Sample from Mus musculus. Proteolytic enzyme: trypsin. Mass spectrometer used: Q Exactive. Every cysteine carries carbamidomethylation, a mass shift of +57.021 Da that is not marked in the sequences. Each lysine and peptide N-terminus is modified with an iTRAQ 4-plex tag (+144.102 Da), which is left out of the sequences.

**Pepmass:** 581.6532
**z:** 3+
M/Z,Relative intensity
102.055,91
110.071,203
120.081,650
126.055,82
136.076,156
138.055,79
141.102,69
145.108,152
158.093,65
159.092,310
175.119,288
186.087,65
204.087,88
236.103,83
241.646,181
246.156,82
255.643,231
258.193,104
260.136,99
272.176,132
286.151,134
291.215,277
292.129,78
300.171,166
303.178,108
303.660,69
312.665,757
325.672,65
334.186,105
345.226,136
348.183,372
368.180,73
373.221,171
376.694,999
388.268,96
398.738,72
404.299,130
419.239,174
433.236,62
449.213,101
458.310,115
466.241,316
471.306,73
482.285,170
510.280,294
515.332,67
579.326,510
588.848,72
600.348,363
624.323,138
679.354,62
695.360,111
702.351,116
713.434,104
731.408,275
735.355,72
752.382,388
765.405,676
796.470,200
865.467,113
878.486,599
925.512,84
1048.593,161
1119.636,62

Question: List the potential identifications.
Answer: DLHNAGILWLYQR
Assignment confidence: 99%

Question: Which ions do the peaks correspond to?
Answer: 175.119 y1 | 303.178 y2 | 466.241 y3 | 579.326 y4 | 765.405 y5 | 878.486 y6 | 1048.593 y8 | 1119.636 y9 | 260.136 b1 | 373.221 b2 | 510.280 b3 | 255.643 b3^2 | 624.323 b4 | 312.665 b4^2 | 695.360 b5 | 348.183 b5^2 | 752.382 b6 | 376.694 b6^2 | 865.467 b7 | 433.236 b7^2 | 158.093 y1-NH3 | 286.151 y2-NH3 | 449.213 y3-NH3 | 303.660 b4-H2O^2 | 735.355 b6-NH3 | 368.180 b6-NH3^2 | 345.226 a2 | 482.285 a3 | 186.087 internal NA | 272.176 internal LW-CO | 292.129 internal YQ | 300.171 internal LW | 110.071 imm. H | 136.076 imm. Y | 159.092 imm. W | 145.108 tag ion

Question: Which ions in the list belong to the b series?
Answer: b1, b2, b3, b4, b5, b6 and b7.

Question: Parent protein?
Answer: Alpha-N-acetylgalactosaminide alpha-2,6-sialyltransferase 2 (St6galnac2, P70277), residues 361 to 373.